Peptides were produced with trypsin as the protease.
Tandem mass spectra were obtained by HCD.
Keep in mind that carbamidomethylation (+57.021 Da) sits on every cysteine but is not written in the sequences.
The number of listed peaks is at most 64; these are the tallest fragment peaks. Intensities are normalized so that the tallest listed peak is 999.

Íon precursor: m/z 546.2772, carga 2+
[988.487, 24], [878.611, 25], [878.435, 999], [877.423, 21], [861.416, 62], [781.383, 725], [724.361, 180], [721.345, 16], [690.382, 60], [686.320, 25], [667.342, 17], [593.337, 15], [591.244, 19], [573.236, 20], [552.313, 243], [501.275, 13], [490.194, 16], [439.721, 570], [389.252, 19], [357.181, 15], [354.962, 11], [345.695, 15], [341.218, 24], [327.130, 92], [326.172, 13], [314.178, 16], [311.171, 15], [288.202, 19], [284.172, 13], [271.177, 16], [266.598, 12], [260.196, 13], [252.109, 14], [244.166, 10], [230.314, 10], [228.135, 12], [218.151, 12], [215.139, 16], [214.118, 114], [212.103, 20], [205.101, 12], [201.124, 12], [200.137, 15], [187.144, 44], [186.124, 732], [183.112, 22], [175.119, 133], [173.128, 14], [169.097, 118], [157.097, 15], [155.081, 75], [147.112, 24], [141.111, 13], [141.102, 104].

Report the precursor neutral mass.
By the relation M = (m/z − 1.00728) × 2, M is 1090.540 Da.

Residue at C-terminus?
It is arginine (R).

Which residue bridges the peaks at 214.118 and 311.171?
The spacing of 97.053 matches proline (P), whose residue mass is 97.053.

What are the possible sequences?
NVPGGDYTIR
Conf.: very high

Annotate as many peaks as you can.
- internal PG, 155.081
- y1, 175.119
- a2, 186.124
- internal TI-CO, 187.144
- internal PGG, 212.103
- b2, 214.118
- internal TI, 215.139
- y2-NH3, 271.177
- y2, 288.202
- b3, 311.171
- internal PGGD, 327.130
- y3, 389.252
- y8 2+, 439.721
- internal PGGDY, 490.194
- y4, 552.313
- internal PGGDYT, 591.244
- y5, 667.342
- y6, 724.361
- y7, 781.383
- y8-NH3, 861.416
- y8, 878.435

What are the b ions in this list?
b2 and b3.

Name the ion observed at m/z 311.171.
The m/z 311.171 peak is b3, meaning the first 3 residues (NVP), charge 1+.

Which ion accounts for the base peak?
m/z 878.435 = y8; the last 8 residues (PGGDYTIR), charge 1+.